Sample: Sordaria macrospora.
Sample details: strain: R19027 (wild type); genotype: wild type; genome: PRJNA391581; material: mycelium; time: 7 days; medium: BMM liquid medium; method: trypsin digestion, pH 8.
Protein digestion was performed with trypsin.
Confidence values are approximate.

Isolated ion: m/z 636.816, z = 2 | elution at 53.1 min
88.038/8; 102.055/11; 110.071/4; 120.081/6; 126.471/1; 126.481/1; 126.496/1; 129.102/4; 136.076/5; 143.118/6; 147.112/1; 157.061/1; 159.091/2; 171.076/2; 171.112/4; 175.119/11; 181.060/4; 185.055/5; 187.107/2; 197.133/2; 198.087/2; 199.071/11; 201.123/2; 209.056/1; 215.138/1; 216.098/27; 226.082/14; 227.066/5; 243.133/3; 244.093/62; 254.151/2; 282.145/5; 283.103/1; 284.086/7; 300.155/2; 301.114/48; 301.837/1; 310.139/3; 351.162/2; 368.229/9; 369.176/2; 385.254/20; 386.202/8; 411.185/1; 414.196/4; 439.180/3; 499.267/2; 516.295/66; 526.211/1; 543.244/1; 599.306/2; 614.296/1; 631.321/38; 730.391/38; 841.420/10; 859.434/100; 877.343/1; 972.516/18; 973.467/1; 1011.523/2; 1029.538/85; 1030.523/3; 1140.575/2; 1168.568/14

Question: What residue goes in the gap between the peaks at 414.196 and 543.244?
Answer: Delta = 129.048; match: glutamate (E) (residue mass 129.043).

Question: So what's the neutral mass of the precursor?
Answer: 1271.617 Da, where the mass equals 2 times (m/z − 1.00728).

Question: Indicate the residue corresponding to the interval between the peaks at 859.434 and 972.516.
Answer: Peak-to-peak difference 113.082; matches leucine or isoleucine (L/I), residue mass 113.084.

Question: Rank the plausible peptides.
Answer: NEGIEVDMPLR, probability 0.99

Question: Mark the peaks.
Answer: 102.055 = imm(E), 143.118 = internal GI-CO, 171.112 = internal GI, 175.119 = y1, 215.138 = internal IE-CO, 216.098 = a2, 226.082 = b2-H2O, 227.066 = b2-NH3, 243.133 = internal IE, 244.093 = b2, 282.145 = internal EGI-H2O, 283.103 = b3-H2O, 284.086 = b3-NH3, 300.155 = internal EGI, 301.114 = b3, 368.229 = y3-NH3, 385.254 = y3, 386.202 = a4, 414.196 = b4, 499.267 = y4-NH3, 516.295 = y4, 526.211 = b5-NH3, 543.244 = b5, 614.296 = y5-NH3, 631.321 = y5, 730.391 = y6, 841.420 = y7-H2O, 859.434 = y7, 972.516 = y8, 1011.523 = y9-H2O, 1029.538 = y9, 1140.575 = y10-H2O